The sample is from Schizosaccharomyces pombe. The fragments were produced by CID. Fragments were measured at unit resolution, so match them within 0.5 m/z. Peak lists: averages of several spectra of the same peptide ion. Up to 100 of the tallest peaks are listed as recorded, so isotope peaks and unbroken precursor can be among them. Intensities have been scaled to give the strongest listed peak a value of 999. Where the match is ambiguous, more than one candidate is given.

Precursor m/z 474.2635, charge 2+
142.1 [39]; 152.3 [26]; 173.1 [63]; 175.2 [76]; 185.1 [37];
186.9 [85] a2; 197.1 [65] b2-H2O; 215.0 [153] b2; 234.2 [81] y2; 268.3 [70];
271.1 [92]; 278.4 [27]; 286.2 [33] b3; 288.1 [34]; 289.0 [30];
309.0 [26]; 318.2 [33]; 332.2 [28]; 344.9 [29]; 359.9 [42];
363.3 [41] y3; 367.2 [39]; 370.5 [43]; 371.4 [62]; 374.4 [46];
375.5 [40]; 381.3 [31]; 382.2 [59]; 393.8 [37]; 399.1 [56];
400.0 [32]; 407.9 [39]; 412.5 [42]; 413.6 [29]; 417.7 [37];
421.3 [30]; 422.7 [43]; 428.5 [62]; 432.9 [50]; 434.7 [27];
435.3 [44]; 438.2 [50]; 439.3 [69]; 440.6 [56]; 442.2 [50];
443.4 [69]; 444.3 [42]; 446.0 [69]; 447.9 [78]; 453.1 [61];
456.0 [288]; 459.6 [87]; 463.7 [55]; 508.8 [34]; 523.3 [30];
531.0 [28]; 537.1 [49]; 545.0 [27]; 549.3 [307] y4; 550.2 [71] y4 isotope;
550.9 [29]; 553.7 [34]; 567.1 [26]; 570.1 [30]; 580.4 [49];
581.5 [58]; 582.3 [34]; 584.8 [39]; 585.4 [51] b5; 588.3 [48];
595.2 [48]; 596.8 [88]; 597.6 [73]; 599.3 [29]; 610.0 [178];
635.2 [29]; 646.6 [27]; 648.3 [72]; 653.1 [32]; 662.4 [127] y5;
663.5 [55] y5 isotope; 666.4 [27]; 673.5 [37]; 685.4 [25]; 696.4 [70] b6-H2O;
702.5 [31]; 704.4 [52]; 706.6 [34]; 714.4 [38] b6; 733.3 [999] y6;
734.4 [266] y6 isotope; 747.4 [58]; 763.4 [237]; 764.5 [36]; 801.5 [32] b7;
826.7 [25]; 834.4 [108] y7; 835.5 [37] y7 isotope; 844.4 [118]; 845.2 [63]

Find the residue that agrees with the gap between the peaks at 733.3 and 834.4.
Difference 101.1, in line with threonine (T) (residue mass 101.0).

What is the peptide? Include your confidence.
LTALWESK [0.99]